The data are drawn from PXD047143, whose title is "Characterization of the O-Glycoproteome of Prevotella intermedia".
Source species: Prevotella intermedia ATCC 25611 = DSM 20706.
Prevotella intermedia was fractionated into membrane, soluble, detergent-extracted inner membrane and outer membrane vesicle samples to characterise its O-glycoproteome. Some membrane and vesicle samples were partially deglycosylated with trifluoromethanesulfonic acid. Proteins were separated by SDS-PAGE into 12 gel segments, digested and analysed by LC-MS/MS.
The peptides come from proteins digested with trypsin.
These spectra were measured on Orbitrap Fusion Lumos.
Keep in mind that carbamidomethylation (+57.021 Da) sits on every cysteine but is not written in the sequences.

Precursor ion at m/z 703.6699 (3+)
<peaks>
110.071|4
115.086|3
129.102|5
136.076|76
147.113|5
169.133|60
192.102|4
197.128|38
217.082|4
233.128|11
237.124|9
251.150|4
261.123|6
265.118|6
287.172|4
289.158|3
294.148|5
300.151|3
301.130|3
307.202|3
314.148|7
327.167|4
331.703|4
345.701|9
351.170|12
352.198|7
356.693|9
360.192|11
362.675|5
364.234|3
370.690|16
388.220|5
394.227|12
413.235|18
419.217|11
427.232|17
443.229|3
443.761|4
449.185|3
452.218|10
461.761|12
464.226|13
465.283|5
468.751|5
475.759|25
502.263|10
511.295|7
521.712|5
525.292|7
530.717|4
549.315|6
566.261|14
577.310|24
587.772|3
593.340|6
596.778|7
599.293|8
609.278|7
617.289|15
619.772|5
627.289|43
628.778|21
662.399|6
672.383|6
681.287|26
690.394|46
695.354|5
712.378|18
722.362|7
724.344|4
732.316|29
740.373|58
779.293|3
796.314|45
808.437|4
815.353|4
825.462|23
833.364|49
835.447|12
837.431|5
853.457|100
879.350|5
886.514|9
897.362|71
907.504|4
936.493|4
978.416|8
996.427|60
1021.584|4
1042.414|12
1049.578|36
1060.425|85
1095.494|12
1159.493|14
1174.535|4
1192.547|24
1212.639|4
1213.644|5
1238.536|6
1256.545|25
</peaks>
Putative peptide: YPQTHLLPVYTDDNTGM[Oxidation]K, probability 99%
Modified residues: oxidation on M17 | Error: -0.3 ppm | Bond coverage: 14 of 17 | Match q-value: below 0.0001 | Precursor neutral mass: 2107.988 Da | Order not shown by the fragments: Y1-P2, Q3-H5
What each peak is:
110.071 imm. H
129.102 y1-H2O
136.076 imm. Y
147.113 y1
169.133 internal PV-CO
197.128 internal PV
217.082 internal TD
233.128 a2
237.124 internal YT-CO
251.150 internal HL
261.123 b2
265.118 internal YT
287.172 y3-CH4SO
294.148 y2
314.148 b5++
327.167 internal PQT
351.170 y3
352.198 internal THL
360.192 internal PVY
364.234 internal HLL
370.690 b6++
388.220 y4-CH4SO
427.232 b7++
449.185 y8++
452.218 y4
464.226 internal PQTH
465.283 internal THLL
475.759 b8++
502.263 y5-CH4SO
521.712 y9-H2O++
525.292 b9++
530.717 y9++
566.261 y5
577.310 internal PQTHL
596.778 y11-CH4SO++
599.293 a5
609.278 b5-H2O
617.289 y6-CH4SO
619.772 y11-H2O++
627.289 b5
628.778 y11++
681.287 y6
690.394 internal PQTHLL
712.378 a6
722.362 b6-H2O
732.316 y7-CH4SO
740.373 b6
779.293 y7-NH3
796.314 y7
825.462 a7
833.364 y8-CH4SO
835.447 b7-H2O
853.457 b7
879.350 y8-H2O
897.362 y8
996.427 y9-CH4SO
1021.584 a9
1042.414 y9-H2O
1049.578 b9
1060.425 y9
1095.494 y10-CH4SO
1159.493 y10
1192.547 y11-CH4SO
1212.639 b10
1213.644 b10 13C
1238.536 y11-H2O
1256.545 y11